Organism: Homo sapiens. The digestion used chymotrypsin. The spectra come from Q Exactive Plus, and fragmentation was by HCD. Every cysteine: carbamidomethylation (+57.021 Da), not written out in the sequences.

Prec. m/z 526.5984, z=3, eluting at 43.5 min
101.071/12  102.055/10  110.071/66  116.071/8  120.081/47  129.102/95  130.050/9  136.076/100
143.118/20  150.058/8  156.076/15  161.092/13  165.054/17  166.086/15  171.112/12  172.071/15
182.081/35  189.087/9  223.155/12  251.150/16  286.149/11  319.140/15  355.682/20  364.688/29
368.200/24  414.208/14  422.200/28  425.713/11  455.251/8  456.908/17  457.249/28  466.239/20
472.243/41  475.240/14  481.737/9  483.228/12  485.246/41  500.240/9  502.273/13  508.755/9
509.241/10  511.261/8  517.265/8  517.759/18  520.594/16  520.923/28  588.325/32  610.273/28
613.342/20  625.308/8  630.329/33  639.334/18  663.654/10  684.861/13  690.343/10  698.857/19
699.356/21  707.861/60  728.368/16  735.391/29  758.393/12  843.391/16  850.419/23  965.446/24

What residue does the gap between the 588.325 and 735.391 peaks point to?
A gap of 147.066 fits phenylalanine (F), residue mass 147.068.

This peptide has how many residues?
It contains 12 residues.

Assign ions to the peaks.
imm(Q) 101.071
a1 102.055
imm(H) 110.071
imm(F) 120.081
b1 130.050
imm(Y) 136.076
y1 182.081
b2 286.149
y2 319.140
b6-H2O(2+) 355.682
b6(2+) 364.688
y5(2+) 368.200
b3 414.208
b7(2+) 422.200
y6(2+) 425.713
a4 457.249
y3 475.240
y7(2+) 483.228
b4 485.246
precursor-H2O(3+) 520.594
precursor-NH3(3+) 520.923
y4 588.325
b5 613.342
b10(2+) 630.329
b11-NH3(2+) 690.343
b11(2+) 698.857
b11(2+) iso1 699.356
b6 728.368
y5 735.391
b7 843.391
y6 850.419
y7 965.446

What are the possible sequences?
* [Acetyl]-SRQAKDDFLRHY (confidence 99%)

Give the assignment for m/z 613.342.
The peak at m/z 613.342 is b5: the first 5 residues (SRQAK), charge 1+.

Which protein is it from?
Sorting nexin-15 (SNX15, Q9NRS6), residues 2 to 13.

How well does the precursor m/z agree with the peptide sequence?
Compared with the calculated m/z (526.5988), the error amounts to -0.8 ppm.